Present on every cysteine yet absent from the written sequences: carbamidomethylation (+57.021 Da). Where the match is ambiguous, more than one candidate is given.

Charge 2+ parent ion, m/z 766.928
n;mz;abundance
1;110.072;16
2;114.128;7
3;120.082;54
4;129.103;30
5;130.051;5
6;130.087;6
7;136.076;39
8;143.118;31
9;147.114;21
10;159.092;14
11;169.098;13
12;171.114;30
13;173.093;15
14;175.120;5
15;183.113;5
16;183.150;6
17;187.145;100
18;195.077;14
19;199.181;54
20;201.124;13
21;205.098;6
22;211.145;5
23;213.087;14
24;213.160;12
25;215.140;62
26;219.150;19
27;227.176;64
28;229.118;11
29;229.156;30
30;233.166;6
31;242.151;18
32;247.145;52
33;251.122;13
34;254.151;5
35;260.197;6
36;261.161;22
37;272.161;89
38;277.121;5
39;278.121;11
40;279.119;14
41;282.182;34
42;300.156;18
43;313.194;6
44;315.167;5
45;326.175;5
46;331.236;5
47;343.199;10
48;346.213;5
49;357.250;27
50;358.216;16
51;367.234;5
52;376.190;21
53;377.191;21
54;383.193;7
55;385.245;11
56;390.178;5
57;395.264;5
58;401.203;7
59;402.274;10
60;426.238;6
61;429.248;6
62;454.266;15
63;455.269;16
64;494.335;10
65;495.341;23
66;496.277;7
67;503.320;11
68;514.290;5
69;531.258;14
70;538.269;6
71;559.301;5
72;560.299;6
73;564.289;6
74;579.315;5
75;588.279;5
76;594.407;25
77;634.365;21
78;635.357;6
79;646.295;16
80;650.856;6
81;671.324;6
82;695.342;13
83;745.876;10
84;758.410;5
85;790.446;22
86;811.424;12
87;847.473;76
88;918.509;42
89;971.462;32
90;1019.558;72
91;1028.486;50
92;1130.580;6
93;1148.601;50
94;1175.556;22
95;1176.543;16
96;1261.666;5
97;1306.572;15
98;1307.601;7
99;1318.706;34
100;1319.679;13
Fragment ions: y1-18 = 129.103, y1-17 = 130.087, y1 = 147.114, a2 = 187.145, b2 = 215.140, b3-18 = 254.151, y2 = 260.197, b3 = 272.161, int(GLE) = 300.156, y3 = 331.236, a4 = 357.250, b4-18 = 367.234, b4 = 385.245, int(GLET) = 401.203, y4 = 402.274, b5-18 = 496.277, y5 = 503.320, b5 = 514.290, y6 = 634.365, y14-18^2+ = 650.856, precursor-17^2+ = 758.410, y8 = 790.446, y9 = 847.473, y10 = 918.509, y11 = 1019.558, y12-18 = 1130.580, y12 = 1148.601, y14 = 1318.706
Leading candidate: TLGLETAGGVMTAAIK
How sure: confident
Molecular formula: C66H117N17O22S
Cleavages seen: 13 of 15
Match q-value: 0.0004
Taxon: Nematostella vectensis
Peptide ends: one end was not made by the enzyme
Order not shown by the fragments: T1-L2, G9-V10

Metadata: This sample is of Nematostella vectensis origin. The protease used was trypsin. Note that the data were acquired on Q Exactive with HCD fragmentation.